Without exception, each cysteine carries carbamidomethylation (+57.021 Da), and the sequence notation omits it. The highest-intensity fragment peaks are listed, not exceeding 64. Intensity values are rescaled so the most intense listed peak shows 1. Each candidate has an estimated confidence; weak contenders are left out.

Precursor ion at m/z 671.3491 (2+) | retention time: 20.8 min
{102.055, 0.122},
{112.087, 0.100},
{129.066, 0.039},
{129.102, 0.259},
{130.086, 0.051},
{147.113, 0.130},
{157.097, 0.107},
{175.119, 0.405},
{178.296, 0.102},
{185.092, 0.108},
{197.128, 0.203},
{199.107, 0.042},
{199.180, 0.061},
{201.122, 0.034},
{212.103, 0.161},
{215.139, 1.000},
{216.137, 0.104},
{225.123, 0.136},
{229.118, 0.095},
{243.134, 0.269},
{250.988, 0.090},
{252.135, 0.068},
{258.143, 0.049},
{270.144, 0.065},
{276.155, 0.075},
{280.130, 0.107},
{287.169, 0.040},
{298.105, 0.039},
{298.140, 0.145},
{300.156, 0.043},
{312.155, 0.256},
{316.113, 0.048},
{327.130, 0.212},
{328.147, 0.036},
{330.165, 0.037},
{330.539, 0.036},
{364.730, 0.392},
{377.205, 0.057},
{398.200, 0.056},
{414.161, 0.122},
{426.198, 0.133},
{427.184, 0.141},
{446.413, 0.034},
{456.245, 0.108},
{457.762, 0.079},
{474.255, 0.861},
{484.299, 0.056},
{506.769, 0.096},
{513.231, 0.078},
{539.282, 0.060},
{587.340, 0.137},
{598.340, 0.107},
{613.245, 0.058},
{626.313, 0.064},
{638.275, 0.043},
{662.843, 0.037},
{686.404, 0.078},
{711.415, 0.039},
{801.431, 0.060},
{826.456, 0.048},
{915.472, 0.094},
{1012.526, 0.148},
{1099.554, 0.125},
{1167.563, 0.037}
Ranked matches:
#1 EISPNDVIPTEK 99%
PTMs: none; Calculated monoisotopic mass: 1340.6824 Da; Error: +1.0 ppm; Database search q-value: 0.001; Order not fixed by the main ion series: E1-I2
Explained peaks:
| m/z | ion |
|---|---|
| 102.055 | a1+ |
| 129.102 | y1-H2O+ |
| 130.086 | y1-NH3+ |
| 147.113 | y1+ |
| 157.097 | SP-CO internal |
| 185.092 | SP internal |
| 199.107 | PT internal |
| 201.122 | IS internal |
| 212.103 | PN internal |
| 215.139 | a2+ |
| 225.123 | b2-H2O+ |
| 243.134 | b2+ |
| 258.143 | y2-H2O+ |
| 276.155 | y2+ |
| 312.155 | b3-H2O+ |
| 327.130 | PND internal |
| 330.165 | b3+ |
| 377.205 | y3+ |
| 414.161 | SPND internal |
| 426.198 | PNDV internal |
| 456.245 | y4-H2O+ |
| 474.255 | y4+ |
| 506.769 | y9++ |
| 539.282 | PNDVI internal |
| 587.340 | y5+ |
| 638.275 | b6-H2O+ |
| 662.843 | p-NH3++ |
| 686.404 | y6+ |
| 801.431 | y7+ |
| 915.472 | y8+ |
| 1012.526 | y9+ |
| 1099.554 | y10+ |

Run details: Sample origin: Xenopus laevis. Recorded for this sample: material: egg extract replicating chromatin; fraction: band 05. Digestion enzyme: trypsin. The instrument in this experiment was Orbitrap Fusion Lumos.